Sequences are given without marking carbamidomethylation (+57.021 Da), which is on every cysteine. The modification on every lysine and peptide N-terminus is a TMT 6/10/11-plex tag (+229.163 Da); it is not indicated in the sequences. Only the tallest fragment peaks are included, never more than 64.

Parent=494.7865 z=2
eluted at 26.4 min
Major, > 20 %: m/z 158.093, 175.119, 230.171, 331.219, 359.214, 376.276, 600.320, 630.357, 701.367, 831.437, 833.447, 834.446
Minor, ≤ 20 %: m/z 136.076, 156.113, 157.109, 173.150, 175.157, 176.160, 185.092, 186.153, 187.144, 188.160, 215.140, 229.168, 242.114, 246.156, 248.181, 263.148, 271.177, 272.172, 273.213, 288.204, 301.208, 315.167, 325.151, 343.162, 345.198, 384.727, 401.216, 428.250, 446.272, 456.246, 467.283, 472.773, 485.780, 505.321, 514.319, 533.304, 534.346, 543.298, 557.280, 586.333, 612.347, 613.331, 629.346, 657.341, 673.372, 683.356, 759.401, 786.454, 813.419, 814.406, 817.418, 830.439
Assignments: y1 +R at 175.119, y2 +L at 288.204, y4 +GT at 446.272, y5 +S at 533.304, y6 +P at 630.357, b1 +E at 359.214, b3 +PS at 543.298, b4 +G at 600.320, b5 +T at 701.367, y1-H2O at 157.109, y1-NH3 at 158.093, y2-NH3 at 271.177, y6-H2O at 612.347, y6-NH3 at 613.331, b5-H2O at 683.356, a1 at 331.219, a5 at 673.372, parent-H2O^2+ at 485.780, int. PS at 185.092, int. TL-CO at 187.144, int. TL at 215.140, int. PSG at 242.114, int. PSGT at 343.162, int. PSGTL at 456.246, tag ion at 230.171
ID: EPSGTLR
Match probability: 0.99
Not ruled out: none in contention
Error: +3.3 ppm
Cleavages seen: 6 of 6
Source protein: Small ribosomal subunit protein mS22 (Mrps22, Q9CXW2)
Location: 175-181

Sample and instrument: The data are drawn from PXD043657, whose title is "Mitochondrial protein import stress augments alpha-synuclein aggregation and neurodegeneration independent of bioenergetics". Biological source: Mus musculus. The sample: material: spinal cord, Triton X-100 insoluble fraction; extract: 0.5% Triton X-100 insoluble fraction. Protease for the digest: trypsin. Instrument: Orbitrap Fusion Lumos.